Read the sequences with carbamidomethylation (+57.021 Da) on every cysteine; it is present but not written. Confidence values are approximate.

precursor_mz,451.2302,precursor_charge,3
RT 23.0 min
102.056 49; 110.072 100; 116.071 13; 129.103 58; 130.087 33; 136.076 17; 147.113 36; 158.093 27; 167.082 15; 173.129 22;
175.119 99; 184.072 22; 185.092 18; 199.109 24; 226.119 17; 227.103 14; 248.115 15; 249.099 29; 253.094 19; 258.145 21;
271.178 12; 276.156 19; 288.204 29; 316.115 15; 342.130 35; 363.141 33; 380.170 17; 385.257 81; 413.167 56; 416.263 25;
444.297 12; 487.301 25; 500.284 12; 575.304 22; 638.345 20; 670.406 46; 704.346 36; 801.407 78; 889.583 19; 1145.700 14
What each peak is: 102.056: imm(E) | 110.072: imm(H) | 158.093: y1-NH3 | 175.119: y1 | 248.115: b2-H2O | 249.099: b2-NH3 | 271.178: y2-NH3 | 288.204: y2 | 363.141: b3-NH3 | 380.170: b3 | 416.263: y3 | 487.301: y4
Candidate sequences:
#1 QHNIENEAQLR, probability 0.99
Chemical formula: C55H90N20O20
Calculated mass: 1350.6640 Da
Error: +3.5 ppm
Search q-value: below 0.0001
Protein match: HDOD domain-containing protein (HMPREF9195_00909, A0AA87TF59)
Neutral mass: 1350.669 Da
Order not shown by the fragments: Q1-N3, I4-E7

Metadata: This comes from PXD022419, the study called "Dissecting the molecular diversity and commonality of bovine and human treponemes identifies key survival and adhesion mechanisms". Recorded for this sample: material: cell pellet. Proteins were digested with trypsin. Acquisition was done on Q Exactive.